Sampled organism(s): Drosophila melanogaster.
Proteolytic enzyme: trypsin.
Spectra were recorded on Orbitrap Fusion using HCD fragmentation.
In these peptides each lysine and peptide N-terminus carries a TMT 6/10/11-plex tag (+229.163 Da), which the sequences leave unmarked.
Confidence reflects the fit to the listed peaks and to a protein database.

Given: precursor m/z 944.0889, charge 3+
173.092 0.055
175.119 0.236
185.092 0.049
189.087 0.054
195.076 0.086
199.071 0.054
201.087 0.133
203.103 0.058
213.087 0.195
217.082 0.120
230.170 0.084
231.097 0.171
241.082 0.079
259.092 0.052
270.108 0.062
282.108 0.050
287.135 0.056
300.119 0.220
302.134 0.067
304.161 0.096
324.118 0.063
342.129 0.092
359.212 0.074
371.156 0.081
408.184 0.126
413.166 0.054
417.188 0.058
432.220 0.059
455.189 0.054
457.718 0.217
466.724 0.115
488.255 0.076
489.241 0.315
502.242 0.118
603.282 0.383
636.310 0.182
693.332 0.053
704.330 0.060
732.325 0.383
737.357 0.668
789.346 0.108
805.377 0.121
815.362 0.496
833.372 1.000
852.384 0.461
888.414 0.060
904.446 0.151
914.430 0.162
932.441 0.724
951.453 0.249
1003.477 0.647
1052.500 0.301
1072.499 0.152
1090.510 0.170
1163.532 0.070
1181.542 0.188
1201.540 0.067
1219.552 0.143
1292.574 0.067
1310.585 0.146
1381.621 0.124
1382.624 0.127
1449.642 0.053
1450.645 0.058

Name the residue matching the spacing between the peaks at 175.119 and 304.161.
The gap amounts to 129.042; the matching residue is glutamate (E) at residue mass 129.043.

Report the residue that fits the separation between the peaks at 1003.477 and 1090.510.
Observed difference: 87.033. Matching residue: serine (S). Residue mass: 87.032.

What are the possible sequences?
EEDETVASETEAEETVDTFGQER
Certainty: confident, 99%

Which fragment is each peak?
y1: 175.119
y2: 304.161
y3: 432.220
y4: 489.241
y5: 636.310
y6: 737.357
y7: 852.384
y8: 951.453
y9: 1052.500
y10: 1181.542
y11: 1310.585
y12: 1381.621
b1: 359.212
b2: 488.255
b3: 603.282
b4: 732.325
b5: 833.372
b6: 932.441
b7: 1003.477
b8: 1090.510
b9: 1219.552
b11: 1449.642
y2-17: 287.135
y10-18: 1163.532
y11-18: 1292.574
b5-18: 815.362
b6-18: 914.430
b8-18: 1072.499
b9-18: 1201.540
a4: 704.330
a5: 805.377
a6: 904.446
internal EA-28: 173.092
internal SE-28: 189.087
internal SE-18: 199.071
internal EA: 201.087
internal ET-28: 203.103
internal ET-18: 213.087
internal SE: 217.082
internal ET: 231.097
internal EE-18: 241.082
internal EE: 259.092
internal TEA: 302.134
whole tag: 230.170
y12 iso1: 1382.624
b11 iso1: 1450.645

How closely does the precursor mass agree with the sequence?
-2.3 ppm, based on a calculated m/z of 944.0911.

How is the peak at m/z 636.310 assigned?
It is y5 at m/z 636.310: the last 5 residues (FGQER), charge 1+.